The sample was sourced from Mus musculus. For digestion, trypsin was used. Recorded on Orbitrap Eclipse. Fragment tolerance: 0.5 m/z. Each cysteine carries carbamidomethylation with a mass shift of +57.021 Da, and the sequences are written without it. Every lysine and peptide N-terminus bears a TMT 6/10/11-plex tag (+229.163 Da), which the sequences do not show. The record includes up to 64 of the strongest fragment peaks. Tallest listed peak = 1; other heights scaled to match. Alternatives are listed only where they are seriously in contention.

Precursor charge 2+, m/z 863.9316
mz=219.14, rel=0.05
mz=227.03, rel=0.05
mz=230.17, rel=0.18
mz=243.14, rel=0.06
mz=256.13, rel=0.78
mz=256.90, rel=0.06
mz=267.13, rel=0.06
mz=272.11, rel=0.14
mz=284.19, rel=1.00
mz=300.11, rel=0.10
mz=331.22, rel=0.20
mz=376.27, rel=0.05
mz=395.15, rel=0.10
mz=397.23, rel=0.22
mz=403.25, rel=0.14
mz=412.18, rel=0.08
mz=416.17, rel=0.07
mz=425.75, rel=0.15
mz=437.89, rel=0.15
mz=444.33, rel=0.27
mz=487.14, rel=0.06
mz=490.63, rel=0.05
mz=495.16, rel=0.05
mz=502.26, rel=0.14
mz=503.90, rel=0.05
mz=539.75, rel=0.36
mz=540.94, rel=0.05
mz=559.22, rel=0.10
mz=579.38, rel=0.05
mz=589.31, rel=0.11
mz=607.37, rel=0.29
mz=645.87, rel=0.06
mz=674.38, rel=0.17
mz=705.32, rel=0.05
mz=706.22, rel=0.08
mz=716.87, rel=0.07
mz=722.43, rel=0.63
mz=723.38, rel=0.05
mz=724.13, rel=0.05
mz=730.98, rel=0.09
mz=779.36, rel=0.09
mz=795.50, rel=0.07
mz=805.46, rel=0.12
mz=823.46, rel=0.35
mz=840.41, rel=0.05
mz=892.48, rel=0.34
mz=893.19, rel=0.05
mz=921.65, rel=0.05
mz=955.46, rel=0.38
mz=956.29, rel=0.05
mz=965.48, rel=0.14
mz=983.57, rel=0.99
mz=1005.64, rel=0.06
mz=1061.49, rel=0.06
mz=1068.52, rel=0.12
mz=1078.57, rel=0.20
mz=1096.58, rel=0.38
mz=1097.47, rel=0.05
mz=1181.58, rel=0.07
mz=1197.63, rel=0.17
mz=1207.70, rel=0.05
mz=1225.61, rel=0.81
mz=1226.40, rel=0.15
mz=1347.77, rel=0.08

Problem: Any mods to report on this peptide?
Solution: No, none to report.

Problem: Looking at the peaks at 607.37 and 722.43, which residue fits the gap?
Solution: Observed 115.06, residue mass 115.03, matched to aspartate (D).

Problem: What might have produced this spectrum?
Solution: TLYDTCIEPWLS
ID confidence: firm, 99%
Not ruled out: none close

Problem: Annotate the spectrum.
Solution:
  219.14 y2
  331.22 b1
  444.33 b2
  502.26 y4
  579.38 a3
  589.31 b3-H2O
  607.37 b3
  722.43 b4
  723.38 b4 13C
  795.50 a5
  805.46 b5-H2O
  823.46 b5
  965.48 b6-H2O
  983.57 b6
  1005.64 y8
  1078.57 b7-H2O
  1096.58 b7
  1097.47 b7 13C
  1197.63 a8
  1207.70 b8-H2O
  1225.61 b8

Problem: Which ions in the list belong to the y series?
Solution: y2, y4 and y8.

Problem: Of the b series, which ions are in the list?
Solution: b1, b2, b3, b4, b5, b6, b7 and b8.

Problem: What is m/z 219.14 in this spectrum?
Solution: The peak at m/z 219.14 is assigned to y2, which represents the last 2 residues (LS), charge 1+.